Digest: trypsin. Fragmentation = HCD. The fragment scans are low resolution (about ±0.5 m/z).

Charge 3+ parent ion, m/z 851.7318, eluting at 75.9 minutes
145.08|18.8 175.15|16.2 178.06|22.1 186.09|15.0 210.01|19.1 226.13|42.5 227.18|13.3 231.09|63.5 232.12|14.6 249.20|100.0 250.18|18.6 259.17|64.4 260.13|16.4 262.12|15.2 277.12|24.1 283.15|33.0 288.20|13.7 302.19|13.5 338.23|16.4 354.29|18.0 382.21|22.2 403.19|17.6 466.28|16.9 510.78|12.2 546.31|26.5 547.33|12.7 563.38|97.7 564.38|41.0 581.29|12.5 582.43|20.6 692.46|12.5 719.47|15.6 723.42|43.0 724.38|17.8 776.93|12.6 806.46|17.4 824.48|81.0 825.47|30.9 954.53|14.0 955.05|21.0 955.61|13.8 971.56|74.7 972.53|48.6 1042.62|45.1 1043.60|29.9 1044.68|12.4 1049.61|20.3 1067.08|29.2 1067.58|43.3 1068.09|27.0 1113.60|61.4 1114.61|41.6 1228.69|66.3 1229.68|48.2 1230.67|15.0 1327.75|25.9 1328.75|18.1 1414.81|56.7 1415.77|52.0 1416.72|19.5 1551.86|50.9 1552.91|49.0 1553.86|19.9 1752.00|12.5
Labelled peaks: a2 at 249.20, y5 at 563.38, y7 at 824.48, y8 at 971.56, y11 at 1228.69, b2-H2O at 259.17, y10 at 1113.60, y13 at 1414.81, y13 13C at 1415.77, y14 at 1551.86, y14 13C at 1552.91, y8 13C at 972.53, y11 13C at 1229.68, y9 at 1042.62, y6 at 723.42, y10 13C at 1114.61, y5 13C at 564.38, y7 13C at 825.47, y9 13C at 1043.60, y20^2 at 1067.08, y5-NH3 at 546.31, y12 at 1327.75, b2 at 277.12, y12 13C at 1328.75, y6 13C at 724.38, b4-H2O at 403.19, y7-H2O at 806.46, y4 at 466.28, y1 at 175.15, y2 at 262.12, y18^2 or y8-NH3 at 954.53, y5-NH3 13C at 547.33, y16 at 1752.00
Putative IDs:
  EFGSPQGVSLHSVDAAFTC[Carbamidomethyl]PGFSR, 99%
Formula: C112H165N31O36S | Calculated monoisotopic mass: 2552.1754 Da | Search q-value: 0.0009